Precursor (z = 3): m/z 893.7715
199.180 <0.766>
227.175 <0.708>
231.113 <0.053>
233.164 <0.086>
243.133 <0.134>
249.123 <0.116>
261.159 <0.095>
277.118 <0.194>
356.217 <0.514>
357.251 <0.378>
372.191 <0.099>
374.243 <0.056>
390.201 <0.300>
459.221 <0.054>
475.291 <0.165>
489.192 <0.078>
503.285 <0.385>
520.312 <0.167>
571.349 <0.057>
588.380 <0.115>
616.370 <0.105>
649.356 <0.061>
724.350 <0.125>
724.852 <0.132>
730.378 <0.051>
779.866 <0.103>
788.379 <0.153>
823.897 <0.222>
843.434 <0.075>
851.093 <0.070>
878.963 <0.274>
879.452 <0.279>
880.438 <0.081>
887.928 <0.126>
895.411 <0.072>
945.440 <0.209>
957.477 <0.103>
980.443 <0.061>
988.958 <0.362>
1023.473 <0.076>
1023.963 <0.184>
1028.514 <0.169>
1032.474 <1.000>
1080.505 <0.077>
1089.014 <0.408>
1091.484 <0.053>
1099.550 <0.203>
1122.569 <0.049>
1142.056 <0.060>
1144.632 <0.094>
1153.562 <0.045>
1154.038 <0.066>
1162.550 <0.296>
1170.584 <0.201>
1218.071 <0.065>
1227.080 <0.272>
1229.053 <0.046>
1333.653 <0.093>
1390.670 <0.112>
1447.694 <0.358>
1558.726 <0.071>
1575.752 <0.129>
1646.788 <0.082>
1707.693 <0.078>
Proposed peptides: {"LLEFLSSDQAQGGYAAANH[+57.0215]EYPLK": "85%"}
PTMs: carbamidomethylation on H19
Calculated monoisotopic mass: 2678.2976 Da
Mass error: -1.9 ppm
Intensity explained: 86%
Bond coverage: 20 of 23
Order not fixed by the main ion series: P22-K24
Identified fragments:
- 199.180: a(2)
- 227.175: b(2)
- 233.164: internal FL-CO
- 243.133: internal LE
- 249.123: internal EF-CO
- 261.159: internal FL
- 277.118: internal EF
- 356.217: b(3)
- 357.251: y(3)
- 372.191: internal LEF-H2O
- 390.201: internal LEF
- 475.291: a(4)
- 503.285: b(4)
- 520.312: y(4)
- 616.370: b(5)
- 649.356: y(5)
- 724.350: y(13)^2+
- 724.852: y(13)^2+ isotope
- 779.866: y(14)-NH3^2+
- 788.379: y(14)^2+
- 823.897: y(15)^2+
- 843.434: y(6)
- 887.928: y(16)^2+
- 945.440: y(17)^2+
- 957.477: y(7)
- 980.443: y(18)-NH3^2+
- 988.958: y(18)^2+
- 1023.473: y(19)-H2O^2+
- 1023.963: y(19)-NH3^2+
- 1028.514: y(8)
- 1032.474: y(19)^2+
- 1080.505: b(20)^2+
- 1089.014: y(20)^2+
- 1099.550: y(9)
- 1153.562: y(10)-NH3
- 1154.038: y(21)-NH3^2+
- 1162.550: y(21)^2+
- 1170.584: y(10)
- 1218.071: y(22)-H2O^2+
- 1227.080: y(22)^2+
- 1333.653: y(11)
- 1390.670: y(12)
- 1447.694: y(13)
- 1558.726: y(14)-NH3
- 1575.752: y(14)
- 1646.788: y(15)

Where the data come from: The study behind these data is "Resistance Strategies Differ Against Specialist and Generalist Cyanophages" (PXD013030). The study examines how naturally resistant marine Synechococcus cyanobacteria resist infection by specialist and generalist cyanophages, and whether resistance acts outside the cell (blocking entry) or inside it (arrest during infection). Proteomics was run on cyanobacterial cultures infected with cyanophages, plus an uninfected culture. Sample details: organism: Synechococcus; treatment: cyanophage infection. Digestion protease: trypsin. Data were collected with HCD fragmentation on Q Exactive.